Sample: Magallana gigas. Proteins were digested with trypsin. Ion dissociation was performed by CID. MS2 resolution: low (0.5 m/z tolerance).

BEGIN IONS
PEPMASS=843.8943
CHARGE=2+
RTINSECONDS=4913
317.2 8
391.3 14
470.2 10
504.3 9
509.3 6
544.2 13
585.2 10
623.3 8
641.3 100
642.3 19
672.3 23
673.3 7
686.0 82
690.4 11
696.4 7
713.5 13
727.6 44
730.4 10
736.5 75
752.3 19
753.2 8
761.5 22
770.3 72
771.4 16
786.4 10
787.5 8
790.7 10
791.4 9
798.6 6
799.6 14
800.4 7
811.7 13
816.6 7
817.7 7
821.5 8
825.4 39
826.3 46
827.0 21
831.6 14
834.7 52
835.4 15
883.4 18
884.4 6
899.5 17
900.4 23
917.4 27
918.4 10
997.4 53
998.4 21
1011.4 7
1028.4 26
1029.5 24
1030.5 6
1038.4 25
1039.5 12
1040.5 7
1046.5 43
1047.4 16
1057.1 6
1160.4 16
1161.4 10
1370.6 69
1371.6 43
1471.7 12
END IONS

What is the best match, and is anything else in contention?
SQTPLYNIEPHQME, secure, 99%

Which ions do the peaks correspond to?
b3 at 317.2 | b5-H2O at 509.3 | y4 at 544.2 | y5-H2O at 623.3 | y5 at 641.3 | y5 13C at 642.3 | b6-H2O at 672.3 | y11(2+) at 686.0 | b6 at 690.4 | y12(2+) at 736.5 | y6-H2O at 752.3 | y6-H2O 13C at 753.2 | y6 at 770.3 | y6 13C at 771.4 | b7-H2O at 786.4 | y13-H2O(2+) at 791.4 | prec-H2O(2+) at 834.7 | y7 at 883.4 | y7 13C at 884.4 | b8-H2O at 899.5 | b8-NH3 at 900.4 | b8 at 917.4 | b8 13C at 918.4 | y8 at 997.4 | y8 13C at 998.4 | b9-H2O at 1028.4 | b9 at 1046.5 | b9 13C at 1047.4 | y9 at 1160.4 | y9 13C at 1161.4 | y11 at 1370.6 | y11 13C at 1371.6 | y12 at 1471.7

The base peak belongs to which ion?
You are looking at y5 at m/z 641.3, which corresponds to the last 5 residues (PHQME), charge 1+.

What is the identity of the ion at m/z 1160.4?
The ion y9 gives the peak at m/z 1160.4; it corresponds to the last 9 residues (YNIEPHQME), charge 1+.

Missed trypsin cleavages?
There are none.